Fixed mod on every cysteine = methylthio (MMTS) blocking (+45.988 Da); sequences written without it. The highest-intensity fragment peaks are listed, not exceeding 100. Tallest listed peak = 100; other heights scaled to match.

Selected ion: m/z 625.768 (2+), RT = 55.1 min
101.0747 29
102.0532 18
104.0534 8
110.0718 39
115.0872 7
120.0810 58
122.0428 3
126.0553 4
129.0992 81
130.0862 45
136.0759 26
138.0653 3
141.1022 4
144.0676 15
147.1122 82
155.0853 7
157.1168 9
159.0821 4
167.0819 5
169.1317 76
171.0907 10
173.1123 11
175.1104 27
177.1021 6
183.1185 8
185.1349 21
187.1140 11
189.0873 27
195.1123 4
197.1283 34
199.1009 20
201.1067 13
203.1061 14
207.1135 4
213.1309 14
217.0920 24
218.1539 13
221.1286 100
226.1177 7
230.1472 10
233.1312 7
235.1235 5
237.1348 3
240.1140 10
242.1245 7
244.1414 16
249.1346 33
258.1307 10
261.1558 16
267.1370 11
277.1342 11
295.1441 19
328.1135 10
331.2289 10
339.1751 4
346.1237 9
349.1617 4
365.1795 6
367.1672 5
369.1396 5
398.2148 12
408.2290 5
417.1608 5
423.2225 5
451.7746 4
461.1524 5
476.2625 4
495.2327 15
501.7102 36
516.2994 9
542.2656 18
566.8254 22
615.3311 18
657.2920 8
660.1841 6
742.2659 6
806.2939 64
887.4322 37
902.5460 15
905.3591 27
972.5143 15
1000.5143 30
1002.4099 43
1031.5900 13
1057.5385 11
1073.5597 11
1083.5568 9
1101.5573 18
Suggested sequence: TFPVCDGSHNK (99%)
Modified residues: only the fixed ones | Chemical formula: C52H79N15O17S2 | Calculated monoisotopic mass: 1249.5220 Da | Backbone bonds with an ion: 8 of 10 | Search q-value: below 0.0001 | From protein: CDGSH iron-sulfur domain-containing protein 2 (CISD2, A0A8V0YYL6) | Residues: 111-121 | Species: Gallus gallus | Neutral mass: 1249.521 Da | Stretches of unproven order: T1-F2, G7-S8
Explained peaks: 221.1286: a2+, 147.1122: y1+, 806.2939: y7+, 120.0810: Imm-F, 130.0862: y1-NH3+, 1002.4099: y9+, 110.0718: Imm-H, 501.7102: y9++, 905.3591: y8+, 542.2656: y5+, 261.1558: y2+, 398.2148: y3+, 346.1237: PVC internal, 657.2920: y6+, 461.1524: PVCD internal

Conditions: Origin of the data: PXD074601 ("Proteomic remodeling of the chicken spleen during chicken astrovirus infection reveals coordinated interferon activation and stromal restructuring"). Species of origin: Gallus gallus. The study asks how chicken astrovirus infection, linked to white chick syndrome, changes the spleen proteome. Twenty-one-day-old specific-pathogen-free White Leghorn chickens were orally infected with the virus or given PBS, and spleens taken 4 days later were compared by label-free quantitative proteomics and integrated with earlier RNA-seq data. Recorded for this sample: strain: specific-pathogen-free White Leghorn; material: spleen; time: 4 days post-infection. Proteolysis: trypsin. Acquired on Q Exactive.